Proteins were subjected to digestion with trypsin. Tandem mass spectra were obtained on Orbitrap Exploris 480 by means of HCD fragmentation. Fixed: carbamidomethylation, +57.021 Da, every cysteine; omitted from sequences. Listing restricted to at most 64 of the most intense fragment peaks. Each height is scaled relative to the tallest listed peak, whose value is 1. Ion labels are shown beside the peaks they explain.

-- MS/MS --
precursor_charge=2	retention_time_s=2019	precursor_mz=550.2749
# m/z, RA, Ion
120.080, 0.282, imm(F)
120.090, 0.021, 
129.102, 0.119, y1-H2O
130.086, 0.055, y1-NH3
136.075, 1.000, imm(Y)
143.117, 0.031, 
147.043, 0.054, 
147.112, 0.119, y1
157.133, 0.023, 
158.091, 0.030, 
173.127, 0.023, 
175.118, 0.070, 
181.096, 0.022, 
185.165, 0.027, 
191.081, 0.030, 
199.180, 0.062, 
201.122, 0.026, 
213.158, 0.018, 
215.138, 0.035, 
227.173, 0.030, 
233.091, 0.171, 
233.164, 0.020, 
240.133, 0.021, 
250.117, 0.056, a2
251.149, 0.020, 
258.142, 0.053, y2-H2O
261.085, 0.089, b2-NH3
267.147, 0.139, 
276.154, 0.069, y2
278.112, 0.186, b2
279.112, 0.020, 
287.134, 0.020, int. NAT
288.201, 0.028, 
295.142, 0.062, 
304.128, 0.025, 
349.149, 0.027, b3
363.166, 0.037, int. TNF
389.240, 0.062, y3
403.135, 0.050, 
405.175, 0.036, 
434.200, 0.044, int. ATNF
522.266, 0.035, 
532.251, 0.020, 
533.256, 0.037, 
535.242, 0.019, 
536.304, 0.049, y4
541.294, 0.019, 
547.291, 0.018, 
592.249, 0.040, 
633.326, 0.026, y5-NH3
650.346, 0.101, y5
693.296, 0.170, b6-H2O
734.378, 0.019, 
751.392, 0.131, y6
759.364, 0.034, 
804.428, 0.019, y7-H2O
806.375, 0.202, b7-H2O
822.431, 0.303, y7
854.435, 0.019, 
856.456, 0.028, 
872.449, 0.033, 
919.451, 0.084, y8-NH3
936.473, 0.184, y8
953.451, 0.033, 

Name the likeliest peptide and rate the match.
YNATNFLEK 99%

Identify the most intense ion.
Peak m/z 136.075 -> imm(Y): the immonium ion of tyrosine.

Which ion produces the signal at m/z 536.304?
The ion observed at m/z 536.304 is y4. It represents the last 4 residues (FLEK), charge 1+.

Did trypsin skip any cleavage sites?
No, none.

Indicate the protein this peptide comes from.
Myosin-3 (myo-3, P12844), residues 593 to 601.